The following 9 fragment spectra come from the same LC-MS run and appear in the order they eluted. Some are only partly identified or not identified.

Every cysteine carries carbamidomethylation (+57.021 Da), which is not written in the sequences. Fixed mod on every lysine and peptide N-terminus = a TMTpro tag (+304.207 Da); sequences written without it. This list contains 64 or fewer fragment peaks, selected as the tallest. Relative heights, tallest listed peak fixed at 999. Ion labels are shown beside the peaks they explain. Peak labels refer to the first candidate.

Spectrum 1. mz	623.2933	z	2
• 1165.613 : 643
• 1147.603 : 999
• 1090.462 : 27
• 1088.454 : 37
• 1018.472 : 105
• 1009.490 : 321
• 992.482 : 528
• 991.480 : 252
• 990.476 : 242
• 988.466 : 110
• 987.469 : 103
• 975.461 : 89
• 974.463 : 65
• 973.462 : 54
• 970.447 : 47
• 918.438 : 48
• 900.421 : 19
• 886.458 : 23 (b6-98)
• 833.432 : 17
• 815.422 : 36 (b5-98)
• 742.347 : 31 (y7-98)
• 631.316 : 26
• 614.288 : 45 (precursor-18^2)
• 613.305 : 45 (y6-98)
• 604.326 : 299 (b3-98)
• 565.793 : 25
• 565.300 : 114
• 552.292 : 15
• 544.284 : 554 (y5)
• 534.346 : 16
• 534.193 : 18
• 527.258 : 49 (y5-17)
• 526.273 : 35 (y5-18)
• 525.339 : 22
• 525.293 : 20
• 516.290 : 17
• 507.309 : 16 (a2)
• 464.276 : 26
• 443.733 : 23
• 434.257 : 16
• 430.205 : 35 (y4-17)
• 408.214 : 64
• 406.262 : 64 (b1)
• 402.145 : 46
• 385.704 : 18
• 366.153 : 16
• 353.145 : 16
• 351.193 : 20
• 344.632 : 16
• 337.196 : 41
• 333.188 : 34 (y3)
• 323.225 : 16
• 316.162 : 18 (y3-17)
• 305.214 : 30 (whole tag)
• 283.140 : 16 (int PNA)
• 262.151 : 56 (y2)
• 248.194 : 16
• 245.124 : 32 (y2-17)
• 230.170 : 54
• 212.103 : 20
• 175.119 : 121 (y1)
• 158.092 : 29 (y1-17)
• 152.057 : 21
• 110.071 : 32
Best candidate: TES[+79.9663]PNASR 98%

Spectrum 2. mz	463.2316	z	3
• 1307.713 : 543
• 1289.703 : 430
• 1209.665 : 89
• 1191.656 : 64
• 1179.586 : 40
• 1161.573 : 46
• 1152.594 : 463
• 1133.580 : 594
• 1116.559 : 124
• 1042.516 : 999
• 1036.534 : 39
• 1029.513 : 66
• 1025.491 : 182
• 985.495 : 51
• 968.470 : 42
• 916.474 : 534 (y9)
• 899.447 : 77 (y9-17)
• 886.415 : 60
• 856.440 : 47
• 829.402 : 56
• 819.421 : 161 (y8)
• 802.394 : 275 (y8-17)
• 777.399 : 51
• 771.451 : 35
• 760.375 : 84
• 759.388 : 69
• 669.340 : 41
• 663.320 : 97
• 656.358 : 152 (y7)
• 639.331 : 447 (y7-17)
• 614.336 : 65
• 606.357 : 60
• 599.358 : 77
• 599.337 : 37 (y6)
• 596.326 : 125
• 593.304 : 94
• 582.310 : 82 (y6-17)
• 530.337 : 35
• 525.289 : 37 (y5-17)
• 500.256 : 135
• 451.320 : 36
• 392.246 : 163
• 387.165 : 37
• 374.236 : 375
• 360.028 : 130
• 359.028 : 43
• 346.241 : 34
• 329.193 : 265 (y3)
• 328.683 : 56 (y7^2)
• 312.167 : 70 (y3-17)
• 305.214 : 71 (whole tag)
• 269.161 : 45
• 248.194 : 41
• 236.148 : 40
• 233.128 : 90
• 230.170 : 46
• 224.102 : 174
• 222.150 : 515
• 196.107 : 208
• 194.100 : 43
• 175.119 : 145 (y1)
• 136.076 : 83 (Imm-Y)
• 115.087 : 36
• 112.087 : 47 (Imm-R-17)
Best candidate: S[+79.9663]PYGGGRPGR 99%

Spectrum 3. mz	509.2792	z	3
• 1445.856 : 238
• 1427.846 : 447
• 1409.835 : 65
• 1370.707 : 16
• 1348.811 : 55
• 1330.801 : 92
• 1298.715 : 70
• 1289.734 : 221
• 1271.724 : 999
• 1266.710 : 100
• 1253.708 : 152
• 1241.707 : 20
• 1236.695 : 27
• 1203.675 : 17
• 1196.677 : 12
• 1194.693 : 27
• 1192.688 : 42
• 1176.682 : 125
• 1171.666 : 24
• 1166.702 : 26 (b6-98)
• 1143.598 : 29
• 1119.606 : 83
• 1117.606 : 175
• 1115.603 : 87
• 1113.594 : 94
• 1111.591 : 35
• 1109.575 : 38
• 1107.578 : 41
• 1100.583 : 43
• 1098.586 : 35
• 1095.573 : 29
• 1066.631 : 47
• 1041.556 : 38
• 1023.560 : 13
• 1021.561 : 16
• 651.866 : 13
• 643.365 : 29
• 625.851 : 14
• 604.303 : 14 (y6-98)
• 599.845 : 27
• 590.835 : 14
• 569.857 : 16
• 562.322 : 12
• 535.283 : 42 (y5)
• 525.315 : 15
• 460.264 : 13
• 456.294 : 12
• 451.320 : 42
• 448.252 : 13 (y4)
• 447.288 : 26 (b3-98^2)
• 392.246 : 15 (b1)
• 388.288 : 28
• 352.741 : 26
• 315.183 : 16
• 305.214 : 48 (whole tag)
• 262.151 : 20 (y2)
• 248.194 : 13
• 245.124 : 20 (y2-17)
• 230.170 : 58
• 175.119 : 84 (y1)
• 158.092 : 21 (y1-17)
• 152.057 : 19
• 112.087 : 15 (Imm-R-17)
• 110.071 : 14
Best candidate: SKS[+79.9663]SSVSR 85%

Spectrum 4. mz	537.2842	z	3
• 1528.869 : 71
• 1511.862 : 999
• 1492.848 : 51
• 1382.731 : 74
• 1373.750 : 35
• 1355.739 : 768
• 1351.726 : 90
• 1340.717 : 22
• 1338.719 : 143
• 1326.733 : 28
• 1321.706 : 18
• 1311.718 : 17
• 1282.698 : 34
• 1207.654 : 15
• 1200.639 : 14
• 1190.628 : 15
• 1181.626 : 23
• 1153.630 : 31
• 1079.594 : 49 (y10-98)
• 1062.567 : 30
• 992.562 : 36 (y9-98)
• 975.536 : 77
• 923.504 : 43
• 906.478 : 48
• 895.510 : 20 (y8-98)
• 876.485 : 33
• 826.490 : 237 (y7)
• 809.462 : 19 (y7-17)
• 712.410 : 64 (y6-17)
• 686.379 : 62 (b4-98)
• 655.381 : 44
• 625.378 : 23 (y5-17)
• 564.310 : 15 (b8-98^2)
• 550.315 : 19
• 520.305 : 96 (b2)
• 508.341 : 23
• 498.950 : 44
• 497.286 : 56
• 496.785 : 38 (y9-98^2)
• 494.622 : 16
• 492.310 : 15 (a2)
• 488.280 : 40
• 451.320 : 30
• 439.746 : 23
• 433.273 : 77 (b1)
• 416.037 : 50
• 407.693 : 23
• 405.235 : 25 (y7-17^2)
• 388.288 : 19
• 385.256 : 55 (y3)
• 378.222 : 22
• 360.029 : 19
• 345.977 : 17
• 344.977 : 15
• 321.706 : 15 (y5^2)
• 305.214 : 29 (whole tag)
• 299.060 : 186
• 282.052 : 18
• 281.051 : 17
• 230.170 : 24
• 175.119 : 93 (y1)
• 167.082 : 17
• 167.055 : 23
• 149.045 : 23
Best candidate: QSPS[+79.9663]PSTRPIR 99%

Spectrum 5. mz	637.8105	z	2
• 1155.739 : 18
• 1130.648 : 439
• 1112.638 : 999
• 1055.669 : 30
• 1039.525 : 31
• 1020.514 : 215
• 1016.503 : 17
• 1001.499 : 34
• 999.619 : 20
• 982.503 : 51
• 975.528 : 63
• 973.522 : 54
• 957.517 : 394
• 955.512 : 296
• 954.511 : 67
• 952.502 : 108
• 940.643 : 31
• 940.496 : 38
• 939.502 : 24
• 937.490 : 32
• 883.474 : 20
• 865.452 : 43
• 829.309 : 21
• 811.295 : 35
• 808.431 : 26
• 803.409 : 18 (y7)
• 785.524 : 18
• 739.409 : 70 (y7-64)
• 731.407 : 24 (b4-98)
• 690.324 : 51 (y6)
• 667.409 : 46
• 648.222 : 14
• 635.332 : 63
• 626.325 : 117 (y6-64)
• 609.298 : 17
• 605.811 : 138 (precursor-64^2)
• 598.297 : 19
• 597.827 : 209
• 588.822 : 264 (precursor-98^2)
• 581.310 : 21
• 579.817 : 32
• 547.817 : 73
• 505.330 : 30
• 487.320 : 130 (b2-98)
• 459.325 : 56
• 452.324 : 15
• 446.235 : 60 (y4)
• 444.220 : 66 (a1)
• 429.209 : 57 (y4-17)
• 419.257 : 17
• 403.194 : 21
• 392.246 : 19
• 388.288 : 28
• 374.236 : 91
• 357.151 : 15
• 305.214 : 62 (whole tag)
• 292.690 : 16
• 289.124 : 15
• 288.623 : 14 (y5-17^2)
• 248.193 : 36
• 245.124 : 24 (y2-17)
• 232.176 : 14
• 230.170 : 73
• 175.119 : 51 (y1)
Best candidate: S[+79.9663]IPM[+15.9949]PSSR 90%

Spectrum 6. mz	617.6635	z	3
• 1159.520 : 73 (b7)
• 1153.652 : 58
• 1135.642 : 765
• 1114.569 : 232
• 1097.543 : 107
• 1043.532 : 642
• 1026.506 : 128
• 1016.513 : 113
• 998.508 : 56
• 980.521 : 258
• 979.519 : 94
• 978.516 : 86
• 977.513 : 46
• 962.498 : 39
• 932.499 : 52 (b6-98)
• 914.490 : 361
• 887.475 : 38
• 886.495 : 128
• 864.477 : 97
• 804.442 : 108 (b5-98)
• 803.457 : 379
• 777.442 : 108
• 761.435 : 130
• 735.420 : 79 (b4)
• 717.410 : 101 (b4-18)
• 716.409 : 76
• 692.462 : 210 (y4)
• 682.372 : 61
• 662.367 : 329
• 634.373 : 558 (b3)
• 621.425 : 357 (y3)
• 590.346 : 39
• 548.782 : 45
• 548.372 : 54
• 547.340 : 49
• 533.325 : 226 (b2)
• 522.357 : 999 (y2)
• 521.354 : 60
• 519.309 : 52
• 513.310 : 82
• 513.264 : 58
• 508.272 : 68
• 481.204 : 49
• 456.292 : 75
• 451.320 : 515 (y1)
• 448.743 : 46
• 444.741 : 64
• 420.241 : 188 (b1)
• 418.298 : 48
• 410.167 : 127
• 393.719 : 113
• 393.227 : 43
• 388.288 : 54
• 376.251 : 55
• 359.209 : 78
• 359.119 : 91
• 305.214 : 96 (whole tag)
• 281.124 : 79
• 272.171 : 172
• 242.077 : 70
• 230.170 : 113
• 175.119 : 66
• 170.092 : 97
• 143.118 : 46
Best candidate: DLTTS[+79.9663]QEAVAK 90%; DLTT[+79.9663]SQEAVAK 10%
These differ only in where the modification sits.

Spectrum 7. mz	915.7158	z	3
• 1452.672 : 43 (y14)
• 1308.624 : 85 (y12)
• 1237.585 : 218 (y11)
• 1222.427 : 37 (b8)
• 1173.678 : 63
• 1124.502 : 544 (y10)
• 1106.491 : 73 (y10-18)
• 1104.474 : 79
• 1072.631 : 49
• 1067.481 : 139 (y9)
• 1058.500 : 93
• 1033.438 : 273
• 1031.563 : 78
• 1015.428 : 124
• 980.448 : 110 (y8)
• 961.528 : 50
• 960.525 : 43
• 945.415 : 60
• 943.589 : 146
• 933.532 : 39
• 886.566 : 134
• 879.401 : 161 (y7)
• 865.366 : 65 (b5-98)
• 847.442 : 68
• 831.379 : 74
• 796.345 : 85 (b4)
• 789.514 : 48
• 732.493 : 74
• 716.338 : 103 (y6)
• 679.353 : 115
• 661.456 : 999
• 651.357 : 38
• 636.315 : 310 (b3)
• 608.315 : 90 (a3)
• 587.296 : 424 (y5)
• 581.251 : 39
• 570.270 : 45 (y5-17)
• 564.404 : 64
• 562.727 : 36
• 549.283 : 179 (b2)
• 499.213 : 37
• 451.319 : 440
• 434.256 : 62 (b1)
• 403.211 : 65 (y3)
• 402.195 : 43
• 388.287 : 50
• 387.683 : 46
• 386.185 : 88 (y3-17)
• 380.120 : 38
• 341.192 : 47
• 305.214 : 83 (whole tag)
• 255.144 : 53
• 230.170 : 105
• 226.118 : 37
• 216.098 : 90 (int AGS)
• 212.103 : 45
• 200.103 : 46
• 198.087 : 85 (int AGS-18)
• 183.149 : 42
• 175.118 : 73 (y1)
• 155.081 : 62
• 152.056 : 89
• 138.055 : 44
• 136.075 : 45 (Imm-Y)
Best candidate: EDSCS[+79.9663]GSDAGSALGSTYEPSPMR 70%; EDSCSGS[+79.9663]DAGSALGSTYEPSPMR 30%
These differ only in where the modification sits.

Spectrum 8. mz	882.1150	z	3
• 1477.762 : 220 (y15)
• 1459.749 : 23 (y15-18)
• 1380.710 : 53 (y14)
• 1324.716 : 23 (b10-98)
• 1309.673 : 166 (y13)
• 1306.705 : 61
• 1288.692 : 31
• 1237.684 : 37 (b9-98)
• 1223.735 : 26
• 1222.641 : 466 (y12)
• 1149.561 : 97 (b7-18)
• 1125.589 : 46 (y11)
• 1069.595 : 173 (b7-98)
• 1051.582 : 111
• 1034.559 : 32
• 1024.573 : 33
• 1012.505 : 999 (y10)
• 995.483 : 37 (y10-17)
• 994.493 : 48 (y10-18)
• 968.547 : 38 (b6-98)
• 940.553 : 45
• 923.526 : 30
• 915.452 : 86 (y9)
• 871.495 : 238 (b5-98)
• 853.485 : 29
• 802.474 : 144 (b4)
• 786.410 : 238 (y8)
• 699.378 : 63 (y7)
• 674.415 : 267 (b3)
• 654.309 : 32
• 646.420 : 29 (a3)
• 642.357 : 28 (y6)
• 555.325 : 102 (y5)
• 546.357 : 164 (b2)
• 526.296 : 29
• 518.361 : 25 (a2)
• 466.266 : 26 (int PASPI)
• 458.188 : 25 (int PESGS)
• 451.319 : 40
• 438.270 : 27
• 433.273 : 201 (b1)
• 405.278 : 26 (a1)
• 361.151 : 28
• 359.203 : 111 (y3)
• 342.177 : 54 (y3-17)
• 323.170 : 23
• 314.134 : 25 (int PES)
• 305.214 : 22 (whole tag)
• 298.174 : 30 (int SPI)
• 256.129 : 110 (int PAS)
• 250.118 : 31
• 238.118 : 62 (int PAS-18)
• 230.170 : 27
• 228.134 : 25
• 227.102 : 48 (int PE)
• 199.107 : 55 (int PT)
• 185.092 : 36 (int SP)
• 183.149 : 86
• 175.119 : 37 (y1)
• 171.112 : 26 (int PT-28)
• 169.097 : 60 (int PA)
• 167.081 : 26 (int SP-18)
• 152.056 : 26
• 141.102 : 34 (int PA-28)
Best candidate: QLQQS[+79.9663]PTPASPIPESGSPVPSR 95%

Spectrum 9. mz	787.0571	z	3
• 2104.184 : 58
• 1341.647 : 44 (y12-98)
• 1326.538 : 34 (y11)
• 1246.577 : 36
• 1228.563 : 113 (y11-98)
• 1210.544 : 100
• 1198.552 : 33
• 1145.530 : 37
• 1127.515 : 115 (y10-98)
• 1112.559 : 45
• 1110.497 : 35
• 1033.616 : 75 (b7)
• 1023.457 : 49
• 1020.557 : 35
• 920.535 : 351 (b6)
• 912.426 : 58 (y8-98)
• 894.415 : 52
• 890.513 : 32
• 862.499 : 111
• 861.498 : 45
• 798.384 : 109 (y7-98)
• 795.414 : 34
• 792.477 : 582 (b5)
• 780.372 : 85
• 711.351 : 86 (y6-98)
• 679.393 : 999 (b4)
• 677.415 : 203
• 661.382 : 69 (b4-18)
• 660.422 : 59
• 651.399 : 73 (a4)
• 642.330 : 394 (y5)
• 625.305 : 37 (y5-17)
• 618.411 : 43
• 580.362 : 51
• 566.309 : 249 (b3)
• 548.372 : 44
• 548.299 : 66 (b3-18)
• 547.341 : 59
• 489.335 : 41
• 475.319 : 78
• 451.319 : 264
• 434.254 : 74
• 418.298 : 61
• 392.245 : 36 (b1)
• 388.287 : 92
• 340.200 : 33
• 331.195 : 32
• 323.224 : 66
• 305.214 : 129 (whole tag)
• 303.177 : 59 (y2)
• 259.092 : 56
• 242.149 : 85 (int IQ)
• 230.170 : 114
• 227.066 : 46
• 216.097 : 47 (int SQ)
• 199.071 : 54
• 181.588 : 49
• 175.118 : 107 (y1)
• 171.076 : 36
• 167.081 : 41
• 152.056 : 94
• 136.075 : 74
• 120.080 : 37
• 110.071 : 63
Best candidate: SSSLIQLTSQNSS[+79.9663]PNQQR 95%

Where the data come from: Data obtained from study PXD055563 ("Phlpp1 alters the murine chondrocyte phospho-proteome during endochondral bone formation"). Organism: Mus musculus. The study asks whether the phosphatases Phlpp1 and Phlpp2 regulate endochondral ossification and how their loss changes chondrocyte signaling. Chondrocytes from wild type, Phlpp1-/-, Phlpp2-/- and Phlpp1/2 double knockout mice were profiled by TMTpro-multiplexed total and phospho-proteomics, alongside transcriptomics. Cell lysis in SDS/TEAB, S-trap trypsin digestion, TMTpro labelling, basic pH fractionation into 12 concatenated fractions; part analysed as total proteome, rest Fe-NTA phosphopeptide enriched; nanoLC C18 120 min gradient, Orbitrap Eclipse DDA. The sample: material: chondrocytes; extract: phosphopeptide enriched (Fe-NTA); fraction: 03. Protease used: trypsin.